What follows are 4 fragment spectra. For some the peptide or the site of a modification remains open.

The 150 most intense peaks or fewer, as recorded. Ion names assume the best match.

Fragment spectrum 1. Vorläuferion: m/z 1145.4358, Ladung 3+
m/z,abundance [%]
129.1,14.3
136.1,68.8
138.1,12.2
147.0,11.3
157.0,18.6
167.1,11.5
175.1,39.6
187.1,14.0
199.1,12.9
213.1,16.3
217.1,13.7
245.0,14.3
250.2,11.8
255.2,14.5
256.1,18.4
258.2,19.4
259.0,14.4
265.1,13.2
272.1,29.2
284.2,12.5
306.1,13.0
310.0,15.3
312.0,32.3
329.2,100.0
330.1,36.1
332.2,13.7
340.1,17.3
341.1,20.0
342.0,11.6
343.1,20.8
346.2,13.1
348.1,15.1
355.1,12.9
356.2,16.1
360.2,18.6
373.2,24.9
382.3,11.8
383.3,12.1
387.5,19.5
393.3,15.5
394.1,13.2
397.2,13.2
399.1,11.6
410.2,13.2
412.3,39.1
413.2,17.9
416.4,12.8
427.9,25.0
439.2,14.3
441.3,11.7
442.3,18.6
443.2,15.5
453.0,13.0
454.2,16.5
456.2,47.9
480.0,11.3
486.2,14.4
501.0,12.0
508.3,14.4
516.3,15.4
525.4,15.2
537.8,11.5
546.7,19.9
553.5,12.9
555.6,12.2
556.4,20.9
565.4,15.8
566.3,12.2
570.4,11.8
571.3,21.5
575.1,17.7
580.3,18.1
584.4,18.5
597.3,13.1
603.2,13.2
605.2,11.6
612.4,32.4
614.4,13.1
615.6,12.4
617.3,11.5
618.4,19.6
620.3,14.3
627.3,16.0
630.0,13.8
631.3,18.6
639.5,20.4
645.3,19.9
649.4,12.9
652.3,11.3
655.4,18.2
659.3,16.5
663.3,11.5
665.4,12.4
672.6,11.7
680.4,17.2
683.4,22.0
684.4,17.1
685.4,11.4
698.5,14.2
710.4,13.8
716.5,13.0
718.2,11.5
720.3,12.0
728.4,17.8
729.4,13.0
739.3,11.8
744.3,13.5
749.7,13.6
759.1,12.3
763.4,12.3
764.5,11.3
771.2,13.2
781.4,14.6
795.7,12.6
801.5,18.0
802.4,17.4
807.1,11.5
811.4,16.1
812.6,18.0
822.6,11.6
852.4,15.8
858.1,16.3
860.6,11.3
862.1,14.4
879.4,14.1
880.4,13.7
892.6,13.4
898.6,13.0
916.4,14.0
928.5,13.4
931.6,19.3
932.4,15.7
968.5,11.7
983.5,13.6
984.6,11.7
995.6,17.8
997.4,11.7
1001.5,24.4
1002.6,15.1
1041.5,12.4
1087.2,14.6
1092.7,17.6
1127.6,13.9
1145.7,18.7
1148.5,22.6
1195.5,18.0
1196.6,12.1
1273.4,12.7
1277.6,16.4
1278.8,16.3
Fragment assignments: no ion series assigned
ID: no confident match
Neutral mass: 3433.286 Da

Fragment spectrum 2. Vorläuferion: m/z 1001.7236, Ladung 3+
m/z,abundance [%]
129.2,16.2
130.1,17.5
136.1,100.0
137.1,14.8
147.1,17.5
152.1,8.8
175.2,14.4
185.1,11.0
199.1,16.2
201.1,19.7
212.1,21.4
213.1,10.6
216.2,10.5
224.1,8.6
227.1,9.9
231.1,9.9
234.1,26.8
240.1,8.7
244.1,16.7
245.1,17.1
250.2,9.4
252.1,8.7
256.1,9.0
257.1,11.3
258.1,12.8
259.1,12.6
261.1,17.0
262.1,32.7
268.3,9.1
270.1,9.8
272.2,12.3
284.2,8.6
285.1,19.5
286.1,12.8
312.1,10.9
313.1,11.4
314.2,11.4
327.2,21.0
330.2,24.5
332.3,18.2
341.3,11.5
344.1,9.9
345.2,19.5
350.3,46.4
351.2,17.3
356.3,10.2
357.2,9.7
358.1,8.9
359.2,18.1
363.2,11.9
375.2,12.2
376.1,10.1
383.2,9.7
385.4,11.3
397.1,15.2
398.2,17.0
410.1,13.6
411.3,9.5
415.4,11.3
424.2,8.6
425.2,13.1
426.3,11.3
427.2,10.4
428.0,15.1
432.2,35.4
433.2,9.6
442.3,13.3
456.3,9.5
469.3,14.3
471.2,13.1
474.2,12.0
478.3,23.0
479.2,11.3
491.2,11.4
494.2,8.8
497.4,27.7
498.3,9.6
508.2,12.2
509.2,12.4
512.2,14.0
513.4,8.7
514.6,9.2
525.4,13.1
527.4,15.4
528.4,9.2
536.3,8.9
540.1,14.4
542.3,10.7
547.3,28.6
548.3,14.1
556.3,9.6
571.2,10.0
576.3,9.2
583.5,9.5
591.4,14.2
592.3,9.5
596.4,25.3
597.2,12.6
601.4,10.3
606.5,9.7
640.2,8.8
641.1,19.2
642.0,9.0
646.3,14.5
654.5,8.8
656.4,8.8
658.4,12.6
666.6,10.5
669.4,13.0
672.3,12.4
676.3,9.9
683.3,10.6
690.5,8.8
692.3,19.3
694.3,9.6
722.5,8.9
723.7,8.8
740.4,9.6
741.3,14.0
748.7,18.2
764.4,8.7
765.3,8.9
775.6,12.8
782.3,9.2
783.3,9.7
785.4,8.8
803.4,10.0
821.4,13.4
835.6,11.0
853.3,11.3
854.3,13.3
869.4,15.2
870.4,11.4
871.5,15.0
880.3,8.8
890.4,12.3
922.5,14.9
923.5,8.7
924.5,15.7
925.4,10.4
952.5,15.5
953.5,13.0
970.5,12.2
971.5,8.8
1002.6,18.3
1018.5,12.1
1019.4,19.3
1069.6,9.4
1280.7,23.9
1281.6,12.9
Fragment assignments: 129.2 (b2 or y1-H2O), 147.1 (y1), 234.1 (y2), 258.1 (b3), 327.2 (b4-H3PO4), 363.2 (y3), 398.2 (b5-H3PO4), 425.2 (b4), 432.2 (b8²⁺), 478.3 (y4), 591.4 (y5), 692.3 (y6), 821.4 (y7), 880.3 (b9-H3PO4), 922.5 (y8), 923.5 (y8 isotope), 1069.6 (y9), 1280.7 (y11), 1281.6 (y11 isotope)
ID: GAES[Phospho]AES[Phospho]ADAAIM[Oxidation]NNDPNFTETIDESK
Conf.: near certain, 99%
Mods: phosphorylation on S4, phosphorylation on S7 and oxidation on M13
Calculated mass: 3002.1414 Da
Mass error: +2.5 ppm
Explained intensity: 15%
Taxon: Mus musculus
Neutral mass: 3002.149 Da
Order taken from the database: G1-E3, A5-A8, D9-D16, P17-N18

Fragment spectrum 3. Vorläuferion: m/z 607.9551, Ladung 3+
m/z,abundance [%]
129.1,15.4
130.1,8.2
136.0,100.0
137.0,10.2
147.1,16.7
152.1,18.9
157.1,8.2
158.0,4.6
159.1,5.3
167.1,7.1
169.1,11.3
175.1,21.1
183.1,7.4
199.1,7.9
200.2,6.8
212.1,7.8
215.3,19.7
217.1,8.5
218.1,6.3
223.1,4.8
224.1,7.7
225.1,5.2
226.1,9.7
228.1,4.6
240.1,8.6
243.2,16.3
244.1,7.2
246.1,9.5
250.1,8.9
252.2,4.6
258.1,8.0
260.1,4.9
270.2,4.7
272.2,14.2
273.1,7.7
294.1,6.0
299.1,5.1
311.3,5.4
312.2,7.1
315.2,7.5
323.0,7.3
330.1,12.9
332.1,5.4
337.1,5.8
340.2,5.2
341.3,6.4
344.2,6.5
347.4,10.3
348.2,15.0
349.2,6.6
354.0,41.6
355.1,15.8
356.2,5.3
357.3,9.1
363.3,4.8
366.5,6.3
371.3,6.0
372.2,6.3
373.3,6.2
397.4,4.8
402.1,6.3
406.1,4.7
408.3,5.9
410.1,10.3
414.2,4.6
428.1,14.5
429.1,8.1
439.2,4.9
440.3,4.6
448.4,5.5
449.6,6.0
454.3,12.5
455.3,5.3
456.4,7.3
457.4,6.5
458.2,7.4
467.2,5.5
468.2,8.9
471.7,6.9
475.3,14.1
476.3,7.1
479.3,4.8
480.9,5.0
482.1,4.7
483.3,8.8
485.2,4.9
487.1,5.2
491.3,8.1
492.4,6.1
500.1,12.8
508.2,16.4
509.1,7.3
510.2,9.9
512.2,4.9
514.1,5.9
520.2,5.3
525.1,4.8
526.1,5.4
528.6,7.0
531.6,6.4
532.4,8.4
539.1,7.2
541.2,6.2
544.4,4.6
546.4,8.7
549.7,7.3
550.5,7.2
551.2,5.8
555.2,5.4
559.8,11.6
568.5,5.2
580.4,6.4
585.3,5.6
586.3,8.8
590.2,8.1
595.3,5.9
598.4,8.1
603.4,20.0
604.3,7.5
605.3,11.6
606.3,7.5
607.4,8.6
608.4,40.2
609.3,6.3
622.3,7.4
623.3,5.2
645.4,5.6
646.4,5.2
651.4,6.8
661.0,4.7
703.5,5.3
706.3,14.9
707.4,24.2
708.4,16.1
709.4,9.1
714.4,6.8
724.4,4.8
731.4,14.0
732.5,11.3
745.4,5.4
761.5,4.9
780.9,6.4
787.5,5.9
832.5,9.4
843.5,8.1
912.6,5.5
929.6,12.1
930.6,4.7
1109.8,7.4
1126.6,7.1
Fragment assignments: 175.1 (y1), 243.2 (b2), 246.1 (y2), 347.4 (y3), 371.3 (b3), 468.2 (b4-NH3), 475.3 (y4), 485.2 (b4), 546.4 (b9²⁺), 580.4 (b5-H2O), 585.3 (y5-H2O), 586.3 (y5-NH3), 598.4 (b5), 603.4 (y5), 604.3 (y5 isotope), 731.4 (y6), 832.5 (y7), 929.6 (y8), 930.6 (y8 isotope), 1126.6 (y10-H3PO4)
ID: IEQNLQS[Phospho]PTQQQTAR
Conf.: near certain, 99%
Mods: phosphorylation on S7
Calculated mass: 1820.8418 Da
Mass error: +0.9 ppm
Explained intensity: 15%
Taxon: Mus musculus
Neutral mass: 1820.843 Da
Order taken from the database: I1-E2, Q6-S7

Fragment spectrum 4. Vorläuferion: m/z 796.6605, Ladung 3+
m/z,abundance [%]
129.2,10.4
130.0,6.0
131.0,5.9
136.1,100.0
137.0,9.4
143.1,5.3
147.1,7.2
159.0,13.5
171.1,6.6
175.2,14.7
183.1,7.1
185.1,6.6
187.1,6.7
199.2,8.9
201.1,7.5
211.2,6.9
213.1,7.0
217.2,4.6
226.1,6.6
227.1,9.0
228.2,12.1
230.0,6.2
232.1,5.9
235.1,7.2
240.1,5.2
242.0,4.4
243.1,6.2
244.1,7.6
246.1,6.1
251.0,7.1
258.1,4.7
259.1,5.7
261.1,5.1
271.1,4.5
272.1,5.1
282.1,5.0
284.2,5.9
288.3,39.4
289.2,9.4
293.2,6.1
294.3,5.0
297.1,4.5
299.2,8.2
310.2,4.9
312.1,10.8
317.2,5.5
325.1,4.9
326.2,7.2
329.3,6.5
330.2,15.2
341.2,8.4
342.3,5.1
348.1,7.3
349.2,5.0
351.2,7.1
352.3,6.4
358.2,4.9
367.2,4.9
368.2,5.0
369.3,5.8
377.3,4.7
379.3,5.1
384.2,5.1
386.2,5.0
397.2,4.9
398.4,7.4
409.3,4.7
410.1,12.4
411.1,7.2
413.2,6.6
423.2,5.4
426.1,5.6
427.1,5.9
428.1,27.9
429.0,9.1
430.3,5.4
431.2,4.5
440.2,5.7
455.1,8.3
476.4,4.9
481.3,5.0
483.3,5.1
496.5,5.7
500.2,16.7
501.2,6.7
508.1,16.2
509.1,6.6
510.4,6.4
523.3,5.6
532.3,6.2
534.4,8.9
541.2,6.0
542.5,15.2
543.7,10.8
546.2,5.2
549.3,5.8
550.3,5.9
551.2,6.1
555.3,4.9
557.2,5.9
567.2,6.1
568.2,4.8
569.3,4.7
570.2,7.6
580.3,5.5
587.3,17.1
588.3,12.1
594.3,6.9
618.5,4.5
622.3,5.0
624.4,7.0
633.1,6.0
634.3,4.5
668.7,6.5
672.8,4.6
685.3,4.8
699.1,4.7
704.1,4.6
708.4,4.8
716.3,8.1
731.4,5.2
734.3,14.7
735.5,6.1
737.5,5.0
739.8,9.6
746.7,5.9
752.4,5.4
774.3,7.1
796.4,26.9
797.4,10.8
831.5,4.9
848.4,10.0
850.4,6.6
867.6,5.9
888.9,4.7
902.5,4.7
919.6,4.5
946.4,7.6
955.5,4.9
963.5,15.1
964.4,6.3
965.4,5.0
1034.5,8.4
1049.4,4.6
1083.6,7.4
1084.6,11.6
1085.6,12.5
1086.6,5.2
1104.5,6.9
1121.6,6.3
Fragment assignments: 159.0 (b2), 175.2 (y1), 228.2 (b3-H2O), 246.1 (b3), 288.3 (y2), 299.2 (b4-H2O), 317.2 (b4), 430.3 (b5), 500.2 (y4), 501.2 (y4 isotope), 587.3 (y5), 734.3 (y6), 735.5 (y6 isotope), 848.4 (y7), 963.5 (y8), 964.4 (y8 isotope), 1034.5 (y9), 1121.6 (y10)
ID: SASAISS[Phospho]DS[Phospho]ISTSADNFSPDLR
Conf.: long shot, 30%
Other possibilities: SASAISS[Phospho]DSIS[Phospho]TSADNFSPDLR, long shot, 20%; SASAISSDS[Phospho]IS[Phospho]TSADNFSPDLR, long shot, 10%; SASAISS[Phospho]DSIST[Phospho]SADNFSPDLR, long shot, 5%; anything else, long shot, 35%
The peaks do not settle the modification site.
Neutral mass: 2386.960 Da

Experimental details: Taxon: Mus musculus. Instrument for these spectra: Orbitrap Fusion Lumos. Fragment m/z values are accurate only to about 0.5.